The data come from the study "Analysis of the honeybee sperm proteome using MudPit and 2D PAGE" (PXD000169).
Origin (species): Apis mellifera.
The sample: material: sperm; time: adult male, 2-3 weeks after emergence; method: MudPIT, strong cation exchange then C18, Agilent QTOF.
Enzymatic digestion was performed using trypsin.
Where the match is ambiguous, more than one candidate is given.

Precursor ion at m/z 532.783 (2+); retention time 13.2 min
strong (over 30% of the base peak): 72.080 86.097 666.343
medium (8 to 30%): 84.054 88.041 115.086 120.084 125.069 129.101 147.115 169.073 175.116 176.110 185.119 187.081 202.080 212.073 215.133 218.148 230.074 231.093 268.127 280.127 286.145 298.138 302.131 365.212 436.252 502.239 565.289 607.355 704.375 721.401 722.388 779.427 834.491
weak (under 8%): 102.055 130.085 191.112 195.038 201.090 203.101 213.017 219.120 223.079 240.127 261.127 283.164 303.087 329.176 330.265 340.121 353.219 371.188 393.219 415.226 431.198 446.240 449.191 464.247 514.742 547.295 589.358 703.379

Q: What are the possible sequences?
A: {"EGVITEAFAK": 0.99}

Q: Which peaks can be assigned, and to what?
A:
147.115: y1
218.148: y2
365.212: y3
436.252: y4
565.289: y5
283.164: y5++
666.343: y6
779.427: y7
286.145: b3
129.101: y1-H2O
130.085: y1-NH3
547.295: y5-H2O
268.127: b3-H2O
102.055: a1
201.090: EA internal
203.101: TE-CO internal
231.093: TE internal
302.131: TEA internal
72.080: Imm-V
86.097: Imm-L/I

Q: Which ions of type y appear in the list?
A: y1, y2, y3, y4, y5, y6 and y7.